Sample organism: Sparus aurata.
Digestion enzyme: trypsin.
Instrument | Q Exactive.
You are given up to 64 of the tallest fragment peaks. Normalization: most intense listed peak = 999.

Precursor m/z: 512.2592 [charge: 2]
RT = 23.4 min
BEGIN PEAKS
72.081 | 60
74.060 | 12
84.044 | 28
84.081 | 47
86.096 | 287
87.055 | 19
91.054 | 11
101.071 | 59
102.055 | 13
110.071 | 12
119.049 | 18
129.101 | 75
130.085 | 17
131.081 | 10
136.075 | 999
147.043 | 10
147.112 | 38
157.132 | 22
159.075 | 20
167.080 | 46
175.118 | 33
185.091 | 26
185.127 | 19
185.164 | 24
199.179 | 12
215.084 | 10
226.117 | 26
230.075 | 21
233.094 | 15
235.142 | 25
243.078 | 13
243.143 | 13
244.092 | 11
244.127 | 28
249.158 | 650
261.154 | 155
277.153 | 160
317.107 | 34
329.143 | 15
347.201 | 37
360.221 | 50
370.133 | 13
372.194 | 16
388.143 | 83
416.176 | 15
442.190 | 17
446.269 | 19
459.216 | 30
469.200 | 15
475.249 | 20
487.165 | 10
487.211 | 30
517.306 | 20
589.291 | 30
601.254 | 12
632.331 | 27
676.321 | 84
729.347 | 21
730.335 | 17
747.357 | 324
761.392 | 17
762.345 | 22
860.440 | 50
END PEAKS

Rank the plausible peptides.
YLASNDVNK [0.99]

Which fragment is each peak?
147.112 y1 +K, 261.154 y2 +N, 360.221 y3 +V, 475.249 y4 +D, 589.291 y5 +N, 676.321 y6 +S, 747.357 y7 +A, 860.440 y8 +L, 277.153 b2 +YL, 129.101 y1-H2O, 130.085 y1-NH3, 243.143 y2-H2O, 244.127 y2-NH3, 729.347 y7-H2O, 730.335 y7-NH3, 249.158 a2, 131.081 internal AS-CO, 157.132 internal LA-CO, 159.075 internal AS, 185.127 internal LA, 230.075 internal ND, 317.107 internal SND, 329.143 internal NDV, 388.143 internal ASND, 416.176 internal SNDV, 72.081 immonium V, 84.081 immonium K-NH3, 86.096 immonium L/I, 87.055 immonium N, 136.075 immonium Y
Likely interfering peptide: EMQDAVATR (2+, m/z 510.74): 175.118 y1, 347.201 y3, 446.269 y4, 517.306 y5, 632.331 y6